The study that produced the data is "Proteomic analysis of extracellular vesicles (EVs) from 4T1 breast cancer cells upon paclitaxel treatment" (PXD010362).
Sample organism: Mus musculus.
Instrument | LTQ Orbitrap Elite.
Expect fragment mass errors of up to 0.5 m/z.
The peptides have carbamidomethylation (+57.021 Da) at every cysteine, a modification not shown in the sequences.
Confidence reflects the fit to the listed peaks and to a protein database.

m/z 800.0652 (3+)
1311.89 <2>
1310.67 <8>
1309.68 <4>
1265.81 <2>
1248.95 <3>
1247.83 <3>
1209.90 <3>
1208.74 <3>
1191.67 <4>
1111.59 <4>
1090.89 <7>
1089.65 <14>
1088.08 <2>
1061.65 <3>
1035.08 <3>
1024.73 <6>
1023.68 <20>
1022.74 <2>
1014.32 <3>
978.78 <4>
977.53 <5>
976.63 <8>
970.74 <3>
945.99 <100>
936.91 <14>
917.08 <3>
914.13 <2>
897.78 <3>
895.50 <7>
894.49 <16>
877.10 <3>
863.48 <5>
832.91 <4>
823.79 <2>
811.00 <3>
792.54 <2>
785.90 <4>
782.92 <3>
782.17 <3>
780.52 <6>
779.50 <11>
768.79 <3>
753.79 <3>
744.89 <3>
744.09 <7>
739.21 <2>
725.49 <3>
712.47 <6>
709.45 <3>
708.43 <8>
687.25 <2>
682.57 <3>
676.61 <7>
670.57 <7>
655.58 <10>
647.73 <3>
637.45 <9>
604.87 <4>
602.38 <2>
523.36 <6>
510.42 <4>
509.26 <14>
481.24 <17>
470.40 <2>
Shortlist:
1) [Ammonia-loss]-QLFHPEQLITGKEDAANNYAR [0.99]
PTMs: ammonia loss on the N-terminus
Molecular formula: C106H160N30O34
Calculated mass: 2397.1713 Da
Measured neutral mass: 2397.174 Da
Peak annotations:
a4 481.24
b4 509.26
b4 iso1 510.42
y4 523.36
y11++ 604.87
y5 637.45
y12++ 655.58
y6 708.43
y6 iso1 709.45
y7 779.50
y7 iso1 780.52
b7 863.48
y8 894.49
y8 iso1 895.50
y17-H2O++ or y17-NH3++ 936.91
b8 976.63
b8 iso1 977.53
y9 1023.68
y9 iso1 1024.73
b9 1089.65
y11 1208.74
y11 iso1 1209.90
b11 1247.83
b11 iso1 1248.95
y12 1309.68